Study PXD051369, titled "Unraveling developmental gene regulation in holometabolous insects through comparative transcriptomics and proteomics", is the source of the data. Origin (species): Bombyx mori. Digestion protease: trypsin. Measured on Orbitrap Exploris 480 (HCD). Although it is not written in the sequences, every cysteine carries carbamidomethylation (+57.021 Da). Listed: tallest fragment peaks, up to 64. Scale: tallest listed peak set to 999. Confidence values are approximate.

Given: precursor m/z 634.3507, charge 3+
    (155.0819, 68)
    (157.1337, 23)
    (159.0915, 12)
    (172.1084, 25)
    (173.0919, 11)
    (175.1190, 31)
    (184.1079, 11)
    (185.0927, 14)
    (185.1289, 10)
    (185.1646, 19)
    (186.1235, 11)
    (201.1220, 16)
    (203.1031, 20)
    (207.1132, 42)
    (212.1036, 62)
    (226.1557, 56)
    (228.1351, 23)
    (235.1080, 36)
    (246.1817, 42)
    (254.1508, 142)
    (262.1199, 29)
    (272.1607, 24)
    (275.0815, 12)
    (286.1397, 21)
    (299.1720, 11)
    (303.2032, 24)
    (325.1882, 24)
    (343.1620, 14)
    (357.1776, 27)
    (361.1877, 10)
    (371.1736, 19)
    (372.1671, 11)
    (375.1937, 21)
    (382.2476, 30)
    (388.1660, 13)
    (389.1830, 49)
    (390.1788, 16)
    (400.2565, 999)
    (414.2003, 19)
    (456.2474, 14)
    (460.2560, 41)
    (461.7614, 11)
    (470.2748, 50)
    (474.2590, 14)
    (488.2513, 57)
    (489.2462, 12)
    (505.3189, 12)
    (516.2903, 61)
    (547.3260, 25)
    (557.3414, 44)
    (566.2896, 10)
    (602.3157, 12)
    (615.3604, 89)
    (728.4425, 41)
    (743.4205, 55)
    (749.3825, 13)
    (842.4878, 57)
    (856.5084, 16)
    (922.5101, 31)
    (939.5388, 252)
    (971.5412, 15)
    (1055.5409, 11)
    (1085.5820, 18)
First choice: TTTAVQFNVPNIVNQVR [0.90]
Modified residues: none
Elemental formula: C83H137N25O26
Calculated mass: 1900.0167 Da
Mass error: +7.2 ppm
Observed mass: 1900.030 Da
Marked peaks:
175.1190 → y(1)
185.0927 → b(2)-H2O
203.1031 → b(2)
254.1508 → int TAV-H2O
272.1607 → int TAV
286.1397 → b(3)-H2O
299.1720 → int AVQ
325.1882 → int PNI
357.1776 → b(4)-H2O
361.1877 → int FNV
375.1937 → b(4)
390.1788 → int QFN
456.2474 → b(5)-H2O
461.7614 → y(8)-NH3++
470.2748 → y(8)++
474.2590 → b(5)
489.2462 → int VQFN
516.2903 → y(4)
602.3157 → b(6)
615.3604 → y(5)
728.4425 → y(6)
749.3825 → b(7)
842.4878 → y(7)
922.5101 → y(8)-NH3
939.5388 → y(8)